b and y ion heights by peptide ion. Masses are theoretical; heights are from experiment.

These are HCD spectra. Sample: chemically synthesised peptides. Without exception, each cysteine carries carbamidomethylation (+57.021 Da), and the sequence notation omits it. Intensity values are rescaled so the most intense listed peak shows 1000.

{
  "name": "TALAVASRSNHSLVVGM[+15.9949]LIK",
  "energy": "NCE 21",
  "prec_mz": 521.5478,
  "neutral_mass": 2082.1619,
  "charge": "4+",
  "moz": [637.700, 173.092, 600.005, 661.379, 576.326, 676.406, 286.176, 577.338, 775.475, 704.389, 399.211, 436.905, 469.928, 888.559, 543.303, 598.313, 654.855, 814.451, 863.985, 357.213, 147.113, 554.797, 338.707, 388.241, 971.527, 370.200],
  "rel": [1000, 227, 218, 117, 67, 35, 32, 31, 26, 21, 20, 18, 14, 14, 13, 10, 10, 9, 9, 8, 8, 6, 6, 5, 5, 4],
  "ion": ["y18^3+", "b2", "y17^3+", "y19^3+", "y16^3+", "y6", "b3", "y5", "y7", "b14^2+", "b12^3+", "b13^3+", "b14^3+", "y8", "y15^3+", "b12^2+", "b13^2+", "y15^2+", "y16^2+", "b4", "y1", "b11^2+", "y6^2+", "y7^2+", "b10", "b11^3+"]
}

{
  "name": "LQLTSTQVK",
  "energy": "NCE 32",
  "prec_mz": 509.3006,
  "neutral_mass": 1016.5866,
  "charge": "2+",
  "moz": [776.451, 242.150, 663.367, 147.113, 562.320, 772.420, 475.287, 246.181, 355.234, 374.240, 904.510],
  "rel": [1000, 742, 492, 231, 220, 111, 76, 65, 51, 40, 35],
  "ion": ["y7", "b2", "y6", "y1", "y5", "b7", "y4", "y2", "b3", "y3", "y8"]
}

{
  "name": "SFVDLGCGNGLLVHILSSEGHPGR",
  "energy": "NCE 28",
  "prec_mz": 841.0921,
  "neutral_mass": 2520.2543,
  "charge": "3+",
  "moz": [980.495, 235.108, 1094.550, 871.968, 449.203, 951.984, 1037.036, 939.464, 329.193, 1189.607, 334.176, 826.380, 1144.084, 701.383, 562.287, 786.436, 619.309, 1052.548, 175.119, 1288.676, 523.274, 843.458, 595.307, 735.364, 739.348, 644.841, 652.316, 466.252, 165.100],
  "rel": [1000, 627, 548, 288, 277, 263, 194, 184, 182, 160, 132, 126, 109, 106, 101, 98, 82, 81, 78, 68, 63, 58, 47, 44, 44, 42, 38, 34, 26],
  "ion": ["y19^2+", "b2", "y21^2+", "y17^2+", "b4", "y18^2+", "y20^2+", "y9", "y3", "y11", "b3", "y8", "y22^2+", "y13^2+", "b5", "y15^2+", "b6", "y10", "y1", "y12", "y5", "y16^2+", "y11^2+", "b14^2+", "y7", "y12^2+", "y6", "y4", "y3^2+"]
}

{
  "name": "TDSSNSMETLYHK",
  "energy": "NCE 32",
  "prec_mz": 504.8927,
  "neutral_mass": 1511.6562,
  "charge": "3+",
  "moz": [790.409, 217.082, 284.172, 661.367, 447.235, 1008.482, 648.798, 147.113, 921.450, 560.319, 504.745, 561.766, 605.282, 592.221, 1122.525, 706.312, 331.187, 304.114, 461.229, 280.663, 395.708, 391.146],
  "rel": [1000, 883, 782, 767, 612, 473, 461, 425, 402, 301, 219, 208, 207, 181, 175, 172, 85, 75, 49, 48, 42, 26],
  "ion": ["y6", "b2", "y2", "y5", "y3", "y8", "y11^2+", "y1", "y7", "y4", "y8^2+", "y9^2+", "y10^2+", "b6", "y9", "y12^2+", "y5^2+", "b3", "y7^2+", "y4^2+", "y6^2+", "b4"]
}

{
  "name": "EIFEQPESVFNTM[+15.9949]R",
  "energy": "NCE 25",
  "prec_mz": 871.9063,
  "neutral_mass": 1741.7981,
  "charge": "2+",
  "moz": [1096.509, 647.304, 684.313, 243.134, 519.245, 1224.568, 390.202, 548.758, 750.843, 870.414, 537.245, 612.788, 1353.610, 783.382, 423.202, 999.456, 1500.679, 322.154, 1059.499, 175.119, 677.309, 1206.568, 873.399, 500.232, 744.356, 960.431, 807.385, 1421.658, 1320.611, 1568.694],
  "rel": [1000, 192, 174, 151, 142, 116, 110, 105, 101, 80, 75, 55, 55, 47, 40, 33, 26, 18, 17, 17, 15, 10, 10, 9, 8, 7, 4, 2, 1, 1],
  "ion": ["y9", "b5", "y5", "b2", "b4", "y10", "b3", "y9^2+", "y12^2+", "y7", "y4", "y10^2+", "y11", "y6", "y3", "y8", "y12", "y2", "b9", "y1", "y11^2+", "b10", "b7", "y8^2+", "b6", "b8", "y13^2+", "b12", "b11", "b13"]
}

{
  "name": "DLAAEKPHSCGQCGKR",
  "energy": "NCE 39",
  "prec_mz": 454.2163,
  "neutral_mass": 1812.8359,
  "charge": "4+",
  "moz": [952.409, 593.764, 545.237, 175.119, 229.118, 705.346, 865.377, 520.266, 360.235, 1089.468, 1186.520, 657.811, 396.178, 722.333],
  "rel": [1000, 839, 769, 739, 506, 496, 442, 368, 316, 269, 245, 193, 132, 130],
  "ion": ["y8", "y10^2+", "y9^2+", "y1", "b2", "y6", "y7", "y4", "y3", "y9", "y10", "y11^2+", "y10^3+", "y12^2+"]
}

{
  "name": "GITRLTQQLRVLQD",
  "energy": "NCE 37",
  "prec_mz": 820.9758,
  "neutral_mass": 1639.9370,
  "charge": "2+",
  "moz": [754.457, 1213.690, 584.352, 1100.606, 898.510, 171.113, 428.262, 262.103, 770.452, 690.428, 999.558, 871.500, 642.393, 743.441, 630.357, 1011.595, 272.160, 449.759, 685.399, 633.886, 506.301, 541.346, 735.923, 134.045, 385.730],
  "rel": [1000, 826, 812, 792, 659, 500, 454, 430, 342, 333, 315, 291, 263, 259, 250, 238, 221, 218, 135, 122, 114, 112, 100, 93, 68],
  "ion": ["b13^2+", "y10", "b10^2+", "y9", "b8", "b2", "b4", "y2", "b7", "b12^2+", "y8", "y7", "b6", "y6", "y5", "b9", "b3", "b8^2+", "y11^2+", "b11^2+", "b9^2+", "b5", "y12^2+", "y1", "b7^2+"]
}

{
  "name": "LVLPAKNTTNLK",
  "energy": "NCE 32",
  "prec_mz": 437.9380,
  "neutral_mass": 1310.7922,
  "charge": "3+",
  "moz": [493.785, 213.160, 550.327, 690.378, 889.510, 818.473, 986.563, 409.740, 147.113, 576.335, 445.259, 260.197, 475.287, 374.240, 599.861, 326.244],
  "rel": [1000, 305, 282, 229, 211, 163, 145, 91, 79, 77, 70, 39, 33, 29, 16, 6],
  "ion": ["y9^2+", "b2", "y10^2+", "y6", "y8", "y7", "y9", "y7^2+", "y1", "y5", "y8^2+", "y2", "y4", "y3", "y11^2+", "b3"]
}

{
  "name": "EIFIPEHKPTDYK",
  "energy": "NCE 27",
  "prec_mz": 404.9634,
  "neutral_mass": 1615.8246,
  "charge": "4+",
  "moz": [557.780, 372.189, 310.176, 623.304, 444.732, 147.113, 751.398, 409.884, 888.457, 509.254, 312.155, 614.322, 1017.500, 243.134, 526.251, 425.203, 376.203],
  "rel": [1000, 386, 370, 167, 159, 112, 51, 48, 47, 43, 26, 23, 15, 15, 12, 12, 8],
  "ion": ["y9^2+", "y9^3+", "y2", "y5", "y7^2+", "y1", "y6", "y10^3+", "y7", "y8^2+", "y5^2+", "y10^2+", "y8", "b2", "y4", "y3", "y6^2+"]
}

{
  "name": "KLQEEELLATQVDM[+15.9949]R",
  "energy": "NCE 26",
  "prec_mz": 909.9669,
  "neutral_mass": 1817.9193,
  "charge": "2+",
  "moz": [836.393, 322.154, 983.541, 765.356, 949.477, 870.457, 1497.780, 1054.578, 757.373, 1062.561, 628.330, 1191.604, 1449.689, 1320.646, 664.308, 370.245, 499.287, 437.181, 536.250, 1155.626, 1577.748, 1382.753, 789.377, 1690.832, 175.119, 242.186, 1283.684],
  "rel": [1000, 963, 682, 582, 578, 498, 440, 434, 285, 249, 237, 224, 224, 222, 222, 195, 192, 168, 167, 151, 130, 123, 110, 110, 100, 93, 86],
  "ion": ["y7", "y2", "b8", "y6", "y8", "b7", "b13", "b9", "b6", "y9", "b5", "y10", "y12", "y11", "y5", "b3", "b4", "y3", "y4", "b10", "y13", "b12", "y13^2+", "y14", "y1", "b2", "b11"]
}

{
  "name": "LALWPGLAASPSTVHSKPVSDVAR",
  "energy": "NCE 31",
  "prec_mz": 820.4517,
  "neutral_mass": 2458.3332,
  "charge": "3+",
  "moz": [988.532, 185.128, 743.405, 298.213, 740.399, 1095.591, 854.952, 958.532, 175.119, 1479.791, 819.434, 940.005, 345.224, 484.292, 783.915, 871.500, 1081.571, 911.495, 1194.659, 547.283, 1566.823, 548.299, 1382.739, 460.251, 1295.707, 246.156],
  "rel": [1000, 500, 450, 444, 309, 252, 251, 221, 221, 219, 217, 198, 189, 187, 155, 111, 84, 73, 70, 67, 64, 63, 59, 39, 36, 33],
  "ion": ["y20^2+", "b2", "y7", "b3", "y14^2+", "y10", "y17^2+", "y9", "y1", "y14", "y16^2+", "y19^2+", "y3", "b4", "y15^2+", "y8", "y21^2+", "y18^2+", "y11", "y5", "y15", "y10^2+", "y13", "y4", "y12", "y2"]
}